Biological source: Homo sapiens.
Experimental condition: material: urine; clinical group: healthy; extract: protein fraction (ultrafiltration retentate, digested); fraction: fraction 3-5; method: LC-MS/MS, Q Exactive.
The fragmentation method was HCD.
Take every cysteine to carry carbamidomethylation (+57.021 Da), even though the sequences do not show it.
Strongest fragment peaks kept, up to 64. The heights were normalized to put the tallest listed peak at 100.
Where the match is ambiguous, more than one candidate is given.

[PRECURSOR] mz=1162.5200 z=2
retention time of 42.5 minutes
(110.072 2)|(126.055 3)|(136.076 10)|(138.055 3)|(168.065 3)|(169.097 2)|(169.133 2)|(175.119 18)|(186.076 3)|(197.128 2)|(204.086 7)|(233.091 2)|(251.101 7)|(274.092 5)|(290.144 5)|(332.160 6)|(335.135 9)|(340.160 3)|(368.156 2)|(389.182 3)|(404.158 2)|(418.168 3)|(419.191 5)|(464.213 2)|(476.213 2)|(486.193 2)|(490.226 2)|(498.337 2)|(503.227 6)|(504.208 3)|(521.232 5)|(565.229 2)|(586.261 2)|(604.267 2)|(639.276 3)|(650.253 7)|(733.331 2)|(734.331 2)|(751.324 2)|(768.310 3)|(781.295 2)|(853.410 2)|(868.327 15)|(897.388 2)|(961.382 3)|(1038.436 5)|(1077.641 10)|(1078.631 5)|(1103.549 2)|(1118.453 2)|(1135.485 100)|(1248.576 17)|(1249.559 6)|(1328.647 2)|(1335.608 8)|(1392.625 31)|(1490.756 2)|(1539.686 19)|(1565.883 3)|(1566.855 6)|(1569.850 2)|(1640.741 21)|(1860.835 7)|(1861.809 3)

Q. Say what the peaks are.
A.
m/z 175.119: y1
m/z 290.144: y2
m/z 419.191: y3
m/z 490.226: y4
m/z 650.253: y5
m/z 781.295: y6
m/z 868.327: y7
m/z 1038.436: y9
m/z 1135.485: y10
m/z 1248.576: y11
m/z 1335.608: y12
m/z 1392.625: y13
m/z 1539.686: y14
m/z 1640.741: y15
m/z 1860.835: y17
m/z 251.101: b2
m/z 464.213: b4
m/z 521.232: b5
m/z 1118.453: y10-NH3
m/z 233.091: b2-H2O
m/z 332.160: b3-H2O
m/z 503.227: b5-H2O
m/z 504.208: b5-NH3
m/z 768.310: b7-NH3
m/z 335.135: int. NGY
m/z 389.182: int. GLSM
m/z 136.076: imm Y

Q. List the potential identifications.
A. YSVNGYTFGSLPGLSMCAEDR, firm, 99%